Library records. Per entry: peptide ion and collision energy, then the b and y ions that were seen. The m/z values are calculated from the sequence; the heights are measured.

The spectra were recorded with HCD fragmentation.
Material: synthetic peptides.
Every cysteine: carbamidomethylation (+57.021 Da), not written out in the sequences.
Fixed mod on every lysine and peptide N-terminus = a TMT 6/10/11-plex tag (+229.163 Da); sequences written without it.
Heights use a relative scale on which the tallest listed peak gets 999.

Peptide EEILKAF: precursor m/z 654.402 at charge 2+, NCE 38
359.213 559 b1
488.255 999 b2
536.344 739 b5^2
571.863 420 b6^2
594.381 480 y3
601.339 769 b3
707.465 440 y4
714.424 669 b4
820.549 290 y5
949.592 280 y6

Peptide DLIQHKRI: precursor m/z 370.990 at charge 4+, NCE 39
261.511 10 y4^3
288.203 20 y2
323.234 40 y3^2
345.197 999 b1
391.764 160 y4^2
455.793 190 y5^2
458.281 410 b2
512.335 20 y6^2
571.365 40 b3

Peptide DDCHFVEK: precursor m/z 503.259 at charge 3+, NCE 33
345.197 50 b1
376.276 380 y1
379.160 999 b4^2
444.761 70 y5^2
452.695 430 b5^2
460.224 370 b2
502.229 130 b6^2
505.318 879 y2
524.776 100 y6^2
604.387 849 y3
620.255 509 b3
751.455 340 y4
757.314 280 b4
904.382 20 b5

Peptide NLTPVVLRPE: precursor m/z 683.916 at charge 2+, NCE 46
148.060 20 y1
245.113 589 y2
344.213 999 b1
401.214 100 y3
457.297 509 b2
558.345 749 b3
613.367 50 y5
655.398 30 b4
712.435 20 y6
754.466 310 b5
809.488 180 y7
853.534 80 b6
910.536 40 y8
966.619 20 b7
1023.620 30 y9

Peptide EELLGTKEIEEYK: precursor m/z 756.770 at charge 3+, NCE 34
359.213 521 b1
376.276 510 y1
488.255 749 b2
539.339 565 y2
601.339 532 b3
615.379 402 b7^2
668.382 467 y3
679.900 999 b8^2
698.908 185 y7^2
714.424 478 b4
736.442 576 b9^2
749.432 163 y8^2
771.445 185 b5
777.943 803 y9^2
797.424 467 y4
800.964 532 b10^2
834.485 380 y10^2
865.485 478 b11^2
872.493 87 b6
891.027 293 y11^2
910.508 304 y5
947.016 185 b12^2
955.548 315 y12^2
1039.551 185 y6

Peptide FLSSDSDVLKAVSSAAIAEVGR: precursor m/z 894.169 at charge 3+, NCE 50
175.119 569 y1
232.140 170 y2
331.209 440 y3
377.239 999 b1
490.323 410 b2
531.289 110 y5
577.355 210 b3
644.373 80 y6
664.387 90 b4
715.410 80 y7
744.441 30 y13^2
775.945 180 b10^2
779.414 380 b5
786.447 100 y8
811.464 100 b11^2
860.998 40 b12^2
866.446 60 b6
873.479 90 y9
904.514 40 b13^2
948.030 30 b14^2
960.511 150 y10
981.473 999 b7
1059.579 100 y11
1080.541 210 b8
1130.616 130 y12
1193.625 90 b9

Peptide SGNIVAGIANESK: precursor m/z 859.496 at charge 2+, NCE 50
317.202 240 b1
374.224 290 b2
376.276 90 y1
463.308 100 y2
488.267 999 b3
592.350 20 y3
601.351 260 b4
700.419 110 b5
706.393 10 y4
771.456 50 b6
777.430 10 y5
828.478 40 b7

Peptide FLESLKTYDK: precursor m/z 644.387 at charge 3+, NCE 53
376.276 689 y1
377.239 999 b1
490.323 300 b2
491.303 140 y2
588.873 10 b6^2
619.365 420 b3
654.366 80 y3
706.397 260 b4
755.414 100 y4
819.481 40 b5